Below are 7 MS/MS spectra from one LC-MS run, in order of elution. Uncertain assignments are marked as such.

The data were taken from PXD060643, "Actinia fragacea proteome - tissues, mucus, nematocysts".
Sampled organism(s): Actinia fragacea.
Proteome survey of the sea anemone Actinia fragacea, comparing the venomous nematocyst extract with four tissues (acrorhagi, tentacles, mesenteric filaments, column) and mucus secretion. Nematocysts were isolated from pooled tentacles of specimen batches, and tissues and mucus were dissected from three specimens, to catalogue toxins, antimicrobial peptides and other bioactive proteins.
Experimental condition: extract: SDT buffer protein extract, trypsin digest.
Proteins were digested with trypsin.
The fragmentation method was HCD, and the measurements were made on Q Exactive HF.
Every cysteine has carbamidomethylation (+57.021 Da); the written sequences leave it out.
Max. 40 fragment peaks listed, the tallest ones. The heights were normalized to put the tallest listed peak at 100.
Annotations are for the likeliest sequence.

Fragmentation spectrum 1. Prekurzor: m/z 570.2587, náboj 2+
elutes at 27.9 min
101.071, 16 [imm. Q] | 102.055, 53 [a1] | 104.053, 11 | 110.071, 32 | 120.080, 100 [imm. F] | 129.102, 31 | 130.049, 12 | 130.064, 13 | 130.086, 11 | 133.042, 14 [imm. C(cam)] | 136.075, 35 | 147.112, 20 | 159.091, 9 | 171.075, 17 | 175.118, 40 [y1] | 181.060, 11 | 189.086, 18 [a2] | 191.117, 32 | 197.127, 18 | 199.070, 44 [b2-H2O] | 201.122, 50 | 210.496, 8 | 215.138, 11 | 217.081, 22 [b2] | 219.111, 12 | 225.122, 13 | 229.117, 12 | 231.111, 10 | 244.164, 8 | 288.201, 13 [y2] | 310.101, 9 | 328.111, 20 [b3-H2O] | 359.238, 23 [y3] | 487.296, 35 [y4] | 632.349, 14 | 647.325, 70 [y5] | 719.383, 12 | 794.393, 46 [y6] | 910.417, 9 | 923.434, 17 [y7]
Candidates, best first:
1. ESEFCQAIR, secure
Modifications: only the fixed ones
Explained intensity: 56%
Measured neutral mass: 1138.503 Da
Specificity: one end was not made by the enzyme

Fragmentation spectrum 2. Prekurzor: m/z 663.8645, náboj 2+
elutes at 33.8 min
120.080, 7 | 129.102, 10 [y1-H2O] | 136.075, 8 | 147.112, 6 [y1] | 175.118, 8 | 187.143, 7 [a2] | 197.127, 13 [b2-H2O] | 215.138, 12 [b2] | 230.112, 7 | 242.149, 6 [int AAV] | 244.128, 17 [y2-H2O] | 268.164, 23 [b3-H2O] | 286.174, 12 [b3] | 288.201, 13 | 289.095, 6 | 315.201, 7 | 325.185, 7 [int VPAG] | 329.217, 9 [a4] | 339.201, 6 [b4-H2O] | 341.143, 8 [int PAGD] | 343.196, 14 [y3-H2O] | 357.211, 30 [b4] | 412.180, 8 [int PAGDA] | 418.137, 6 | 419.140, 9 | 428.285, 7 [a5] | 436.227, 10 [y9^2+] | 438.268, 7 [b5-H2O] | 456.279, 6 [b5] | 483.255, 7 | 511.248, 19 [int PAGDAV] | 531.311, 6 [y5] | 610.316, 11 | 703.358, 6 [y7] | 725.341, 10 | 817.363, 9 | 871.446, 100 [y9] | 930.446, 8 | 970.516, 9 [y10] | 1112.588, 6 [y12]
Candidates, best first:
1. LTAAVPAGDAVVDK, secure
Modifications: none
Explained intensity: 76%
Measured neutral mass: 1325.714 Da
Specificity: one end was not made by the enzyme

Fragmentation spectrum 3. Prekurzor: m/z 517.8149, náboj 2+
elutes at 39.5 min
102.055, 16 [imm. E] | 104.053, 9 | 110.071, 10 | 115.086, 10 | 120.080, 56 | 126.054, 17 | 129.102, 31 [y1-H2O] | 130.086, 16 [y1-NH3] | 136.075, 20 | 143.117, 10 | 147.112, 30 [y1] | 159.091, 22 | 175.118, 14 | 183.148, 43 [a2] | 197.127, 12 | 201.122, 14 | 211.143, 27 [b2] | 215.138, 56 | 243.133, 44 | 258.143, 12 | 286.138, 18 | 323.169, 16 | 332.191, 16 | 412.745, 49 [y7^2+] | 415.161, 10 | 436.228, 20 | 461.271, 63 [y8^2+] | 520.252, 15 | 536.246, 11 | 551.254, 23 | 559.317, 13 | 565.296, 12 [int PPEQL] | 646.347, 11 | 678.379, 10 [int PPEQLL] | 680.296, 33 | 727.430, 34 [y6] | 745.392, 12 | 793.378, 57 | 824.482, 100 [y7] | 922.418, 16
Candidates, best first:
1. IPPPEQLLK, secure
Modifications: none
Explained intensity: 43%
Measured neutral mass: 1033.615 Da

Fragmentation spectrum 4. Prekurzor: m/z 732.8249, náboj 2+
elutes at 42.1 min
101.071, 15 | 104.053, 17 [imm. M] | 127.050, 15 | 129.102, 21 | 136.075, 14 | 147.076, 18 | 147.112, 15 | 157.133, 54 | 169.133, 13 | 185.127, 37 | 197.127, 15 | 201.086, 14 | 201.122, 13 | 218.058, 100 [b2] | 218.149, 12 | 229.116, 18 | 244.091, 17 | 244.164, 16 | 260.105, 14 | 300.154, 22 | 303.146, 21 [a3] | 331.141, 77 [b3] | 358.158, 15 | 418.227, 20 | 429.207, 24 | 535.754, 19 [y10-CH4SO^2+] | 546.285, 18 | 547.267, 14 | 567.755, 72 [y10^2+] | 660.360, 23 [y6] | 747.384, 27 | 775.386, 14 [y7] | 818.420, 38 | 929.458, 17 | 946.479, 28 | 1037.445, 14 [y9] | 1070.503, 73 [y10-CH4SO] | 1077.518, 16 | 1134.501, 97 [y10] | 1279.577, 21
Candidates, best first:
1. CGLPDM(ox)DESGLRV, probable
Modifications: oxidation on M6
Explained intensity: 48%
Measured neutral mass: 1463.635 Da
Specificity: one end was not made by the enzyme

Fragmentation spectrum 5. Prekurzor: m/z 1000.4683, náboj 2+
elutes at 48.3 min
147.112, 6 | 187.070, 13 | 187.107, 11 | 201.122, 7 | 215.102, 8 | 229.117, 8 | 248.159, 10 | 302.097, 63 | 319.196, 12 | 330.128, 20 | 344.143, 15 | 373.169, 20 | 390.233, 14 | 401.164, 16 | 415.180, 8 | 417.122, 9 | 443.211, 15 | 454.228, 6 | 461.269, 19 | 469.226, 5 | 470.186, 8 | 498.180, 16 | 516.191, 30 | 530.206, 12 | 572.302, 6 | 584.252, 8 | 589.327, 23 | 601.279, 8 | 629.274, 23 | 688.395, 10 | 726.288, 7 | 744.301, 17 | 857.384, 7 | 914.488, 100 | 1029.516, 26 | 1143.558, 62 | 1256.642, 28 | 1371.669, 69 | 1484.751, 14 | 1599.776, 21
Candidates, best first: unassigned
Measured neutral mass: 1998.922 Da

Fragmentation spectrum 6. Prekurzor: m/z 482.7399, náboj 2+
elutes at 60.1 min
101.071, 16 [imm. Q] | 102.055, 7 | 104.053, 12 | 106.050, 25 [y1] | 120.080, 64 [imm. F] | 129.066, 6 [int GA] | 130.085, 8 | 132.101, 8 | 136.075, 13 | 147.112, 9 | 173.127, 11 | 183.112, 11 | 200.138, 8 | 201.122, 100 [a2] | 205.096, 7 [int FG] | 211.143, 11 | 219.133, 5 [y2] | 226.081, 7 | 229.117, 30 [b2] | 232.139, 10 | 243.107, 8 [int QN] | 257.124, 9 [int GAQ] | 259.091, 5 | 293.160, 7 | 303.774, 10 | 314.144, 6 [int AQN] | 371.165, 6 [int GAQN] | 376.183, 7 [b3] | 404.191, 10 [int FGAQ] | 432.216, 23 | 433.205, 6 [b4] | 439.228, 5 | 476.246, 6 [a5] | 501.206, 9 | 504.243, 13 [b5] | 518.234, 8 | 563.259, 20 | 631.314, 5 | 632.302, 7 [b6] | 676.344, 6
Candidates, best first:
1. DLFGAQNLS, secure
Modifications: none
Explained intensity: 61%
Measured neutral mass: 963.465 Da
Specificity: one end was not made by the enzyme

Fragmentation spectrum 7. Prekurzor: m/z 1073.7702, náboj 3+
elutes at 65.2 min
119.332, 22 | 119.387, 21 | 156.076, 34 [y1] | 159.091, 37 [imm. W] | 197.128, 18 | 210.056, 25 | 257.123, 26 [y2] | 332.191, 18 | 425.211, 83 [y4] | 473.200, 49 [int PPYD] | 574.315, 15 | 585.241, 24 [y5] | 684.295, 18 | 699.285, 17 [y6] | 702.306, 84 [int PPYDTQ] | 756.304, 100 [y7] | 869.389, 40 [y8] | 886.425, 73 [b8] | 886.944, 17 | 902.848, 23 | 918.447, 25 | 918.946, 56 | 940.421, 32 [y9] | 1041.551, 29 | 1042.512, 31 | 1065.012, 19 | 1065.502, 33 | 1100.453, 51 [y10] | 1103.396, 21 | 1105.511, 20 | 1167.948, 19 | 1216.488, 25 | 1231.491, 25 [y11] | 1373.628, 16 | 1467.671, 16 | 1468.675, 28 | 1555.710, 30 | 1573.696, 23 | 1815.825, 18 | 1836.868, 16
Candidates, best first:
1. AIPPYDTQPGMNDWCNQMCALGNCPATH, probable
Modifications: only the fixed ones
Explained intensity: 53%
Measured neutral mass: 3218.289 Da
Specificity: one end was not made by the enzyme